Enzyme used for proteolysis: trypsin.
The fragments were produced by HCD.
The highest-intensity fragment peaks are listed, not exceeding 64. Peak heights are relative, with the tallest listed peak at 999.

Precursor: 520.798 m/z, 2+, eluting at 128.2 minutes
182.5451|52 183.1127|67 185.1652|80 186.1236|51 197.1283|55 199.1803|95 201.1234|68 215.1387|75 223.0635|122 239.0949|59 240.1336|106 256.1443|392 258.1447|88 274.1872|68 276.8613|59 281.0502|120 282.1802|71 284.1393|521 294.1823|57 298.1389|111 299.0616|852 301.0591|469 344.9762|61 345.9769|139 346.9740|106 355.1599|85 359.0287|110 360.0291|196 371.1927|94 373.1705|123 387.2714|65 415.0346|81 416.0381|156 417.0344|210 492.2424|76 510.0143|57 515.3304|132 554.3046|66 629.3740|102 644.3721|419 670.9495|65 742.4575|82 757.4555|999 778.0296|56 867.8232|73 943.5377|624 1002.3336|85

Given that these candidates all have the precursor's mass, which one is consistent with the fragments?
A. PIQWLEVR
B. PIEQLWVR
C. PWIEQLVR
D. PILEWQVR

Option C, PWIEQLVR. Counting the matched b and y ions gives 2 for A, 2 for B, 7 for C and 2 for D.

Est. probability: 99%
Peak annotations: a2 = 256.1443; y2 = 274.1872; b2 = 284.1393; int. IEQ = 371.1927; y3 = 387.2714; y4 = 515.3304; y5 = 644.3721; y6 = 757.4555; y7 = 943.5377